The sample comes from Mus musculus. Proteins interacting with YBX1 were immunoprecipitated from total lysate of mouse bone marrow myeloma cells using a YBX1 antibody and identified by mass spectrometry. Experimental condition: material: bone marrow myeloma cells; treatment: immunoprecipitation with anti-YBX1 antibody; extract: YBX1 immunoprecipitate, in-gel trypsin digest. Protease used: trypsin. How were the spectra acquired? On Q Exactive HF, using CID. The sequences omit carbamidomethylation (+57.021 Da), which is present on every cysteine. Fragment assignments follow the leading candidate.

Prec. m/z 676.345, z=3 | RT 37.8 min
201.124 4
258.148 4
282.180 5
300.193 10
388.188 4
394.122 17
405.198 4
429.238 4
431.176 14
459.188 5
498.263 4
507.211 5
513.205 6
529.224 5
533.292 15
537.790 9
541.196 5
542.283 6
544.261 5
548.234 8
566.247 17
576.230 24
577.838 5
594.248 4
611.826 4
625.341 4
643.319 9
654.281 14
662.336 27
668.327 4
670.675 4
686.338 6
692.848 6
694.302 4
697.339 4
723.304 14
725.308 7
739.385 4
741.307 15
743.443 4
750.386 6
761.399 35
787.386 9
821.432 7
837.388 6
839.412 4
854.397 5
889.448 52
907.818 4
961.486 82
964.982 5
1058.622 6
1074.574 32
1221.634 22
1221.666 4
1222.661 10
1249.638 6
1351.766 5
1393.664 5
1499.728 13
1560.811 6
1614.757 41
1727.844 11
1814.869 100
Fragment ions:
| m/z | ion |
|---|---|
| 405.20 | y_3 +EEK |
| 533.29 | y_4 +K |
| 662.34 | y_5 +E |
| 761.40 | y_6 +V |
| 961.49 | y_8 +AE |
| 1074.57 | y_9 +I |
| 537.79 | y_9^2 |
| 1221.63 | y_10 +F |
| 692.85 | y_11^2 +Y |
| 1499.73 | y_12 +D |
| 1614.76 | y_13 +D |
| 1727.84 | y_14 +L |
| 1814.87 | y_15 +S |
| 643.32 | y_16^3 +L |
| 300.19 | b_3 +VLS |
| 258.15 | y_2-H2O |
| 282.18 | b_3-H2O |
| 670.68 | p-NH3^3 |
| 201.12 | int(LS) |
| 394.12 | int(DDY) |
| 429.24 | int(LSLD) |
| 431.18 | int(SLDD) |
| 507.21 | int(LDDY) |
| 541.20 | int(DDYF) |
Candidate sequences:
* VLSLDDYFIAEVEKEEK (confidence 0.99)
Modifications: none; Theoretical neutral mass: 2026.0147 Da; Explained intensity: 60%; Bonds covered: 13 of 16; Source protein: YLP motif-containing protein 1 (Ylpm1, Q9R0I7); Residues: 1108-1124; Observed mass: 2026.013 Da; Order not fixed by the main ion series: A10-E11, E15-K17